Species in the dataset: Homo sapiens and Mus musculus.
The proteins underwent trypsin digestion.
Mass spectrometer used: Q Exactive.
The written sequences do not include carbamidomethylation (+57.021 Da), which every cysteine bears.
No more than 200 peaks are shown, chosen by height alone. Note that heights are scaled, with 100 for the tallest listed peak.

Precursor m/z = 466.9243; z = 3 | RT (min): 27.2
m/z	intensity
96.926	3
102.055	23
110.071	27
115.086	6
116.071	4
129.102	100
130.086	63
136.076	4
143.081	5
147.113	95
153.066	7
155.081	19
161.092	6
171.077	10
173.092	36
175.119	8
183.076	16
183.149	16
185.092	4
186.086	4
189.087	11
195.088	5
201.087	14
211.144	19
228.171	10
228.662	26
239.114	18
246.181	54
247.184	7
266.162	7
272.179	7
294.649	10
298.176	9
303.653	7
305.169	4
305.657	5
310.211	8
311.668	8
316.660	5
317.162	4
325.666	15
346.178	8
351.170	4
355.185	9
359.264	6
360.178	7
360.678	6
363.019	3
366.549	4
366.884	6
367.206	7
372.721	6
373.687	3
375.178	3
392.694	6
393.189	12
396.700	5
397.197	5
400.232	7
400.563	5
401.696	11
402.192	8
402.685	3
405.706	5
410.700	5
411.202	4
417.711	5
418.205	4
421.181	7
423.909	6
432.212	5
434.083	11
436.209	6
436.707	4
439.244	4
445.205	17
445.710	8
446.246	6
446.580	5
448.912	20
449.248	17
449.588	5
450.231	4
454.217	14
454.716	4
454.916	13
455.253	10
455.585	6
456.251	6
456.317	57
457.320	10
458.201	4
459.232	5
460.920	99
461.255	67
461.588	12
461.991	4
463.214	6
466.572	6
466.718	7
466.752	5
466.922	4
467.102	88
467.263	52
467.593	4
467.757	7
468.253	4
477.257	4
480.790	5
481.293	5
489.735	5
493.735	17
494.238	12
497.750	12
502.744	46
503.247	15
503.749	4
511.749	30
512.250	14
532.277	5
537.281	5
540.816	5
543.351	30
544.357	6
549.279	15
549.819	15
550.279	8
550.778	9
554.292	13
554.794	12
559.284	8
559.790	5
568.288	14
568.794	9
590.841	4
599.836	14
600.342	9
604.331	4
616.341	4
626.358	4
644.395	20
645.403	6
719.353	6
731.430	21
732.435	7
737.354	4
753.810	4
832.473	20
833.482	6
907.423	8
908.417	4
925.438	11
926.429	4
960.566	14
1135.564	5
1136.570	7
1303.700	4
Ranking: {"EATHKTSTSPIVK": "99%"}
Modifications: none
Theoretical neutral mass: 1397.7514 Da
Bond coverage: 12 of 12
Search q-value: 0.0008
Cleavage: one end was not made by the enzyme
Order taken from the database: none
Peak annotations:
- 102.055: a1
- 110.071: imm. H
- 129.102: y1-H2O
- 130.086: y1-NH3
- 147.113: y1
- 161.092: TS-CO internal
- 171.077: TS-H2O internal
- 173.092: a2
- 183.076: b2-H2O
- 183.149: PI-CO internal
- 185.092: SP internal
- 189.087: TS internal
- 201.087: b2
- 211.144: PI internal
- 228.171: y2-H2O
- 228.662: y4 2+
- 239.114: TH internal
- 246.181: y2
- 247.184: y2 isotope
- 266.162: HK internal
- 272.179: y5 2+
- 298.176: SPI internal
- 310.211: PIV internal
- 325.666: b6-H2O 2+
- 359.264: y3
- 366.549: y10 3+
- 366.884: y10 3+ isotope
- 367.206: THK internal
- 400.232: y11 3+
- 400.563: y11 3+ isotope
- 421.181: b4-H2O
- 423.909: y12 3+
- 456.317: y4
- 457.320: y4 isotope
- 460.920: precursor-H2O 3+
- 461.255: precursor-H2O 3+ isotope
- 461.588: precursor-H2O 3+ 2nd isotope
- 463.214: b9-H2O 2+
- 466.922: precursor 3+
- 468.253: THKT internal
- 480.790: y9 2+
- 481.293: y9 2+ isotope
- 511.749: b10-H2O 2+
- 512.250: b10-H2O 2+ isotope
- 543.351: y5
- 544.357: y5 isotope
- 549.279: b5-H2O
- 550.279: b5-H2O isotope
- 568.288: b11-H2O 2+
- 568.794: b11-H2O 2+ isotope
- 590.841: y11-H2O 2+
- 599.836: y11 2+
- 600.342: y11 2+ isotope
- 626.358: y12-H2O 2+
- 644.395: y6
- 645.403: y6 isotope
- 731.430: y7
- 732.435: y7 isotope
- 737.354: b7-H2O
- 832.473: y8
- 833.482: y8 isotope
- 925.438: b9-H2O
- 926.429: b9-NH3
- 960.566: y9
- 1135.564: b11-H2O
- 1136.570: b11-NH3